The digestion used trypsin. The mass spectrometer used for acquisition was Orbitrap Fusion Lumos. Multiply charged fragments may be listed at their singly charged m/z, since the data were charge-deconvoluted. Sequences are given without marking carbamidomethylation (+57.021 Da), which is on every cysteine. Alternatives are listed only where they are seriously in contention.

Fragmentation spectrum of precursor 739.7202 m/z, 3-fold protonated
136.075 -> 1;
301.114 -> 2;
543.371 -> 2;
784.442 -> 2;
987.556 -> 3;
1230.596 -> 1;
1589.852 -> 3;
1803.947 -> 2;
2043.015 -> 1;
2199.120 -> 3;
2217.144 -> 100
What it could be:
* ANDIDVPAALIDSEIDVLRR plus a sodium ion in place of a proton (+21.982 Da), site not determined: uncertain, 40%
Neutral mass: 2216.139 Da
Labelled peaks:
y4 543.371
y8 987.556
y14 1589.852
y16 1803.947
b3 301.114
b12 1230.596
b19 2043.015
parent 2217.144